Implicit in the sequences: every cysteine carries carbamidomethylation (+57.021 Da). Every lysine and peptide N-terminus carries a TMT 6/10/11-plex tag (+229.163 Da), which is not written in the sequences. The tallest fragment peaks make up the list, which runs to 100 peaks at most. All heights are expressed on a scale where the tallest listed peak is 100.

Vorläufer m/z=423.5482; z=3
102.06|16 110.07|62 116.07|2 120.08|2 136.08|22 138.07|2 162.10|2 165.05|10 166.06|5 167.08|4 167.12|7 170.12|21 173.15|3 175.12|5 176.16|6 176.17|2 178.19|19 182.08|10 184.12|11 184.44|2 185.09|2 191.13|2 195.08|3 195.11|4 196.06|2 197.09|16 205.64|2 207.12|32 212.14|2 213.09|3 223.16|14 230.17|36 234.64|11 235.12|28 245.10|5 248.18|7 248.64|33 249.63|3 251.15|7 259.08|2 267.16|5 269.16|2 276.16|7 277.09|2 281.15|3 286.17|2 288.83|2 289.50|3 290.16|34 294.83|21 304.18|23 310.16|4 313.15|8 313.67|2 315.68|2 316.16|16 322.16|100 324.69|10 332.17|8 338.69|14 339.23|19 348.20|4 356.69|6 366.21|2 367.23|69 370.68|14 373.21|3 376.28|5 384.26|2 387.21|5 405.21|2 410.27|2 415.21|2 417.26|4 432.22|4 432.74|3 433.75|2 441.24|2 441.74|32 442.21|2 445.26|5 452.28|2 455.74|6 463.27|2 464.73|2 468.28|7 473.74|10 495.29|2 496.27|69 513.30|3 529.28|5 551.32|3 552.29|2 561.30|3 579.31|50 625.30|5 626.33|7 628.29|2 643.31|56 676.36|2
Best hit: HEM(ox)PPHIY - 95%
Modified residues: oxidation on M3
Molecular formula: C55[13C]4H86N13[15N]O15S
Precursor error: +0.4 ppm
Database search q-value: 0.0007
Neutral mass: 1267.623 Da
Peptide ends: one end was not made by the enzyme
Residues the ladder does not order: H6-I7
Fragment annotation: 102.06: immonium E, 110.07: immonium H, 136.08: immonium Y, 167.12: int. PP-28, 182.08: y1, 184.12: b1^2, 195.11: int. PP, 207.12: int. PH-28, 223.16: int. HI-28, 230.17: tag ion, 235.12: int. PH, 245.10: int. M(ox)P, 248.64: b2^2, 251.15: int. HI, 259.08: int. EM(ox)-18, 277.09: int. EM(ox), 313.15: b3-18^2, 313.67: y5^2, 322.16: b3^2, 332.17: int. PPH, 339.23: a1, 348.20: int. PHI, 367.23: b1, 370.68: b4^2, 432.22: y3, 445.26: int. PPHI, 468.28: a2, 496.27: b2, 529.28: y4, 579.31: b3-64, 625.30: b3-18, 626.33: y5, 643.31: b3, 676.36: b4-64

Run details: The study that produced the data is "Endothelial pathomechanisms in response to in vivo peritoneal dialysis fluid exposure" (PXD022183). The sample was prepared from Homo sapiens. Protease used: trypsin. The fragmentation method was HCD, and the measurements were made on Q Exactive.